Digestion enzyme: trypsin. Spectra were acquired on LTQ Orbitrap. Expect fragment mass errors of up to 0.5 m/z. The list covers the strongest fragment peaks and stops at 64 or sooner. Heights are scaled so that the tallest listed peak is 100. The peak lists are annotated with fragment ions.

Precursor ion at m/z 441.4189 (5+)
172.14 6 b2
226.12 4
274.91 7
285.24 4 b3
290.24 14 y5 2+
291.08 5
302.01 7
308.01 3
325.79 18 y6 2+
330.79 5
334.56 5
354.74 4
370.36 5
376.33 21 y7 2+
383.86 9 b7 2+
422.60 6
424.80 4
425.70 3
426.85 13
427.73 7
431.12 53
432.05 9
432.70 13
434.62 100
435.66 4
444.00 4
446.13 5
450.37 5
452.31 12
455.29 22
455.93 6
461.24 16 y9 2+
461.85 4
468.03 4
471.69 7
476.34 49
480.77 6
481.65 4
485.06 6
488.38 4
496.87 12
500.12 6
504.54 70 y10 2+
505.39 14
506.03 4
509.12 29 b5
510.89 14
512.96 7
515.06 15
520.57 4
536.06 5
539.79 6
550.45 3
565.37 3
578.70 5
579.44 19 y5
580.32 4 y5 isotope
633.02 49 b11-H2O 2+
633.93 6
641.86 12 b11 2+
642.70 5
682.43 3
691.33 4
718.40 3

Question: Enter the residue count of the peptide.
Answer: 20 residues in total.

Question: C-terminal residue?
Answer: That is arginine (R).

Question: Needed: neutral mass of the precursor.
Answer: The m/z less the proton mass (1.00728), all multiplied by 5, is 2202.058 Da.

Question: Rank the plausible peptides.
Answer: GNLSHQENEWSVATAPVHAR (confidence 99%)

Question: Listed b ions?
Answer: b2, b3, b5, b7 and b11.

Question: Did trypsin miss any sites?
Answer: It has none.

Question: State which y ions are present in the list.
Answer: y5, y6, y7, y9 and y10.

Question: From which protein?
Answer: Two-component response regulator-like APRR1 (APRR1, Q9LKL2), residues 191 to 210.